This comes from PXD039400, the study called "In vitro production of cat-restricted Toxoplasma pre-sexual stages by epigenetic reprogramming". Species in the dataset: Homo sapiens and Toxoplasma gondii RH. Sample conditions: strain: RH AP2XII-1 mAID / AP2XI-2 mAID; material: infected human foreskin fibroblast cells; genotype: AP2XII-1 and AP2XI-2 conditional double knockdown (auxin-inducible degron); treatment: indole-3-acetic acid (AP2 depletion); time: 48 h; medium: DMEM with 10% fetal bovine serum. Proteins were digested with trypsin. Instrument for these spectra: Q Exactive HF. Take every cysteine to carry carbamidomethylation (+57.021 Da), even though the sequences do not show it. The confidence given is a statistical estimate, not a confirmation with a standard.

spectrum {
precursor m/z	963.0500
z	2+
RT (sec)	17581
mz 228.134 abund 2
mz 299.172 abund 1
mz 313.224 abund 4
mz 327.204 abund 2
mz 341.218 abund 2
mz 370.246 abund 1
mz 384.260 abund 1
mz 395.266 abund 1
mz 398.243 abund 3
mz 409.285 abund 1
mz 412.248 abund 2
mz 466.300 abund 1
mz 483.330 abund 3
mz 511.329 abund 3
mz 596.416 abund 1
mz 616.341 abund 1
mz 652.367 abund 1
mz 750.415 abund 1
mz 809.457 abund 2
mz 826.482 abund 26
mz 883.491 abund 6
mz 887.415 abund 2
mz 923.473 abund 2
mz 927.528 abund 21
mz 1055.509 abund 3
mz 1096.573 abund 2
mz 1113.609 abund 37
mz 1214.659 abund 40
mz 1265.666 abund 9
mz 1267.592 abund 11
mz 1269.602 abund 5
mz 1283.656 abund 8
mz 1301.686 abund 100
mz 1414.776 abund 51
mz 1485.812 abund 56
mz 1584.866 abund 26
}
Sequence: LGGIVALSTWTPLAQELR
Est. probability: 0.99
PTMs: none; Matched intensity: 87%; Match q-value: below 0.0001; Observed mass: 1924.085 Da; Stretches of unproven order: L1-G3, P12-L13, A14-R18
Identified fragments:
b3	228.134
a4	313.224
int GGIV	327.204
b4	341.218
a6	483.330
b6	511.329
y5	616.341
int PLAQEL	652.367
y7-NH3	809.457
y7	826.482
y8	927.528
y9-NH3	1096.573
y9	1113.609
y10	1214.659
y11	1301.686
y12	1414.776
y13	1485.812
y14	1584.866